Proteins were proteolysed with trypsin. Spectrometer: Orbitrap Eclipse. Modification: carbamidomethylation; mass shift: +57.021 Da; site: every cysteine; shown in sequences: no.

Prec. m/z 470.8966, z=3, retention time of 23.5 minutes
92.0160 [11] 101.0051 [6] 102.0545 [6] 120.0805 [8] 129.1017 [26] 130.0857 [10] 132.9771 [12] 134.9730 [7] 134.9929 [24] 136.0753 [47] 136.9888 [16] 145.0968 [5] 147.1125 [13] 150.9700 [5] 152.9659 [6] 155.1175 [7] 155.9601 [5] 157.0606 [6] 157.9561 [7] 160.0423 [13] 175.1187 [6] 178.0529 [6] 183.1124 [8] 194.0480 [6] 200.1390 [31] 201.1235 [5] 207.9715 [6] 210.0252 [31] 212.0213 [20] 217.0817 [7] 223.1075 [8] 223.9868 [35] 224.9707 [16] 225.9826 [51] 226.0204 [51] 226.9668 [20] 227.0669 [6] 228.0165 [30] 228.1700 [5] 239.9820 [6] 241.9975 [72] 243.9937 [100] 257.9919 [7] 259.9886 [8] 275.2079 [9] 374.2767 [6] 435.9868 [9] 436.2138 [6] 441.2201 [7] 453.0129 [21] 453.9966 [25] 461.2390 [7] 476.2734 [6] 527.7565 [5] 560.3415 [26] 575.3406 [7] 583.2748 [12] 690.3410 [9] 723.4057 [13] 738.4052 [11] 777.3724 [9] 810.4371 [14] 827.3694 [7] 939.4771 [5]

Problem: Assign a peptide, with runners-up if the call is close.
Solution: NIEDESYGEVKK (99%)

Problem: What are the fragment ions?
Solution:
* 102.0545 = immonium E
* 129.1017 = y1-H2O
* 130.0857 = y1-NH3
* 136.0753 = immonium Y
* 147.1125 = y1
* 200.1390 = a2
* 275.2079 = y2
* 374.2767 = y3
* 461.2390 = y8-H2O(2+)
* 527.7565 = y9(2+)
* 560.3415 = y5
* 583.2748 = y10-H2O(2+)
* 723.4057 = y6
* 810.4371 = y7
* 939.4771 = y8

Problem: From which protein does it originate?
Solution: Chromo domain-containing protein (KIW84_074082, A0A9D4ZWE5, Pisum sativum), residues 61 to 72.

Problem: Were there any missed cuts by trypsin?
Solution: 1 missed, following K11.

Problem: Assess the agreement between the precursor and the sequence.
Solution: Theoretical m/z 470.8964; mass error +0.4 ppm.